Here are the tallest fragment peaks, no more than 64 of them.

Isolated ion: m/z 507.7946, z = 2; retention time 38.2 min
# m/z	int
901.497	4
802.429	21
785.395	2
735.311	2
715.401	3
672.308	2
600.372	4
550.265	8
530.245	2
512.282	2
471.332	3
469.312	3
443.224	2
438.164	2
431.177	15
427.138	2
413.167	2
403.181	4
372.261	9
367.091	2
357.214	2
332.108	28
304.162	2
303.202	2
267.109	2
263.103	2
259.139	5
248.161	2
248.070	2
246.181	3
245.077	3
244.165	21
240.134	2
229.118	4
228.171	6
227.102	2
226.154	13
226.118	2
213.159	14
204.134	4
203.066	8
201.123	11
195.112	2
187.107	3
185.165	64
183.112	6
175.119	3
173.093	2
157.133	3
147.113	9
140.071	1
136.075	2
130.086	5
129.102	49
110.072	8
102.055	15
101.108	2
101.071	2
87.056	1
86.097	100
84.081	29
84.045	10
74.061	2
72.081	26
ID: IVSDEVKPK (99%)
PTMs: none; Calculated mass: 1013.5757 Da; Precursor mass error: -1.0 ppm; Intensity explained: 83%; Bond coverage: 8 of 8; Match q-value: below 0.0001; Observed mass: 1013.575 Da; Residues whose order the peaks leave open: none
Labelled peaks: y1 +K = 147.113; y2 +P = 244.165; y3 +K = 372.261; y4 +V = 471.332; y5 +E = 600.372; y6 +D = 715.401; y7 +S = 802.429; y8 +V = 901.497; b2 +IV = 213.159; y1-H2O = 129.102; y1-NH3 = 130.086; y2-H2O = 226.154; a2 = 185.165; int VS = 187.107; int EV-CO = 201.123; int SD = 203.066; int VK = 228.171; int EV = 229.118; int DE = 245.077; int SDE = 332.108; int EVK = 357.214; int VSDE = 431.177; V immonium = 72.081; E-H2O immonium = 84.045; K-NH3 immonium = 84.081; L/I immonium = 86.097; K immonium = 101.108; E immonium = 102.055

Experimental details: The origin of the sample is Glycine max. Sample conditions: material: leaf; setting: growth chamber, vermiculite; time: 28 days after planting. The digesting enzyme was trypsin. Spectrometer: Q Exactive HF.